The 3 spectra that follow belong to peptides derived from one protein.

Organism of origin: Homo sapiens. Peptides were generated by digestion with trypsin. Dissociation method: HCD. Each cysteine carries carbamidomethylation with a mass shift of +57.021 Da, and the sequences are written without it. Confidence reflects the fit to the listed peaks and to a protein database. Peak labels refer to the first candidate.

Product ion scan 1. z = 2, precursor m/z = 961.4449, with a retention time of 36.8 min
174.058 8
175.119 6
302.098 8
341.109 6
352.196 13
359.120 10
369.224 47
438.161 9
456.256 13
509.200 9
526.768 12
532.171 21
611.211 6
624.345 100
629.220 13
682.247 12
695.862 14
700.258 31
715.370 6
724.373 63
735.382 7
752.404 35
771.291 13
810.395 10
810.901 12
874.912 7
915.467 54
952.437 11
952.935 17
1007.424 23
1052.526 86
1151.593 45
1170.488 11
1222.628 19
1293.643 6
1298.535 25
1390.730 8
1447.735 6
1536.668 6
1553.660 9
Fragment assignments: 175.119 -> y1 +R, 369.224 -> y3 +PP, 456.256 -> y4 +S, 624.345 -> y6 +PA, 752.404 -> y7 +Q, 915.467 -> y8 +Y, 1052.526 -> y9 +H, 526.768 -> y9(2+), 1151.593 -> y10 +V, 1222.628 -> y11 +A, 1390.730 -> y13 +PA, 695.862 -> y13(2+), 1447.735 -> y14 +G, 724.373 -> y14(2+), 1007.424 -> b10, 1170.488 -> b11 +Y, 1553.660 -> b15, 352.196 -> y3-NH3, 735.382 -> y7-NH3, 715.370 -> y14-H2O(2+), 1536.668 -> b15-NH3, 952.437 -> prec-H2O(2+), 952.935 -> prec-NH3(2+)
Match: [+43.0058]-MEGNGPAAVHYQPASPPR
Reliability: 90%

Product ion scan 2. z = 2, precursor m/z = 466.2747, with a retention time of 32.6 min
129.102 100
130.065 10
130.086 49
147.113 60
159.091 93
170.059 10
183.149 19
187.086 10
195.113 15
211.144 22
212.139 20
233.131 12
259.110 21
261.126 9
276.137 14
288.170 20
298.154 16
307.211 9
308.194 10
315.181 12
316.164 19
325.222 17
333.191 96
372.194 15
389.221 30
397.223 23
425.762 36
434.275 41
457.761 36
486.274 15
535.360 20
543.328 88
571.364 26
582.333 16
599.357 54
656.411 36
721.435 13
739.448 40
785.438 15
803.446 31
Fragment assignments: 147.113 -> y1 +K, 333.191 -> y2 +W, 543.328 -> y4 +PI, 656.411 -> y5 +I, 803.446 -> y6 +M[+15.9949], 276.137 -> b2 +KM[+15.9949], 389.221 -> b3 +I, 486.274 -> b4 +P, 599.357 -> b5 +I, 785.438 -> b6 +W, 129.102 -> y1-H2O, 130.086 -> y1-NH3, 315.181 -> y2-H2O, 316.164 -> y2-NH3, 739.448 -> y6-CH4SO, 212.139 -> b2-CH4SO, 259.110 -> b2-NH3, 325.222 -> b3-CH4SO, 372.194 -> b3-NH3, 535.360 -> b5-CH4SO, 582.333 -> b5-NH3, 721.435 -> b6-CH4SO, 571.364 -> a5, 434.275 -> prec-CH4SO(2+), 457.761 -> prec-NH3(2+), 183.149 -> internal IP-CO, 211.144 -> internal IP, 233.131 -> internal M[+15.9949]I-CO, 261.126 -> internal M[+15.9949]I, 397.223 -> internal PIW, 159.091 -> imm. W
Match: KM[+15.9949]IPIWK
Reliability: 99%

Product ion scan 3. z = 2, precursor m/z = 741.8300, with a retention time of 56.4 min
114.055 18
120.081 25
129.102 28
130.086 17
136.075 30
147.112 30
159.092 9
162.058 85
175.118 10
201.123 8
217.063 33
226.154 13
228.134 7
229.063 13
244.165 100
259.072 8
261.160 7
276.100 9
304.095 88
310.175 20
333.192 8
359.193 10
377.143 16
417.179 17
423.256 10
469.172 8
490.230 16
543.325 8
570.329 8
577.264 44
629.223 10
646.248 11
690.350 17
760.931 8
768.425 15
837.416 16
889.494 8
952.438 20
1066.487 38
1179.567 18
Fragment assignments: 147.112 -> y1 +K, 244.165 -> y2 +P, 359.193 -> y3 +D, 490.230 -> y4 +M, 577.264 -> y5 +S, 690.350 -> y6 +I, 837.416 -> y7 +F, 952.438 -> y8 +D, 1066.487 -> y9 +N, 1179.567 -> y10 +L, 304.095 -> b2 +[+42.0106]-M[+15.9949]N, 417.179 -> b3 +L, 646.248 -> b5 +ND, 129.102 -> y1-H2O, 130.086 -> y1-NH3, 226.154 -> y2-H2O, 629.223 -> b5-NH3, 162.058 -> a1, 276.100 -> a2, 201.123 -> internal IS, 228.134 -> internal NL, 261.160 -> internal FI, 377.143 -> internal NDF, 120.081 -> imm. F
Match: [+42.0106]-M[+15.9949]NLNDFISMDPK
Reliability: 99%

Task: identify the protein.
Protein N-terminal glutamine amidohydrolase (NTAQ1, Q96HA8).

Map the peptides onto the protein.
MEGNGPAAVHYQPASPPR (1-18), KMIPIWK (60-66), MNLNDFISMDPK (173-184).

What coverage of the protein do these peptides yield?
Coverage = 37/205 residues = 18%.